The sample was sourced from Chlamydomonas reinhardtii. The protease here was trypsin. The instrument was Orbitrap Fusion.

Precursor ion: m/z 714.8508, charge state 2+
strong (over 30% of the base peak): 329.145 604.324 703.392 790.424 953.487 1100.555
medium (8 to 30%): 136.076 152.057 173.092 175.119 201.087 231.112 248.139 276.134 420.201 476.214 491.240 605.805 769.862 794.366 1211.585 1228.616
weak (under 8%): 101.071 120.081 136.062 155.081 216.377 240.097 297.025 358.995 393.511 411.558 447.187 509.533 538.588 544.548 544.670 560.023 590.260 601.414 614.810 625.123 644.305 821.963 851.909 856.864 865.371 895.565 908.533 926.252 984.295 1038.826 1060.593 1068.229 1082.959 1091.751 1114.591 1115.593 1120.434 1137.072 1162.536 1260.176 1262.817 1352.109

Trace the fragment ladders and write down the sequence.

The precursor m/z of 714.8508 at charge 2+ translates to a neutral mass of 1427.687 Da.

y-ion ladder, read starting at the C-terminus, from H2O plus a proton (19.018):
y1 175.119: +156.101 = R
y3 420.201: +245.082 = a gap (could be M + N, in either order)
y4 491.240: +71.039 = A
y5 604.324: +113.084 = L/I
y6 703.392: +99.068 = V
y7 790.424: +87.032 = S
y8 953.487: +163.063 = Y
y9 1100.555: +147.068 = F
y10 1228.616: +128.061 = Q
From the final y ion to the full peptide (MH+): 200.08 = a gap (could be A + E, or C + P, in either order)

From the N-terminus, the b series, with one proton (1.007) as its origin:
b2 201.087: +200.080 = a gap (could be A + E, or C + P, in either order)
b3 329.145: +128.058 = Q
b4 476.214: +147.069 = F

The steps fix <gap 200.080>QFYSVLA<gap 245.082>R, where a mass stands for residues that they leave open. Mass does not tell L from I, so L stands for either.

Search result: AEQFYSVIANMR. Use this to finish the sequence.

- AE: calculated 200.080, observed 200.080
- NM: calculated 245.083, observed 245.082
The whole peptide comes to 1427.687 Da, against 1427.687 measured.

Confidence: 99%
Peaks accounted for: imm. Q 101.071; imm. F 120.081; imm. Y 136.076; a2 173.092; y1 175.119; b2 201.087; int(QF-CO) 248.139; int(QF) 276.134; b3 329.145; y3 420.201; b4 476.214; y4 491.240; y5 604.324; y10-H2O++ 605.805; y10++ 614.810; y6 703.392; y7 790.424; y8 953.487; y9 1100.555; y10-NH3 1211.585; y10 1228.616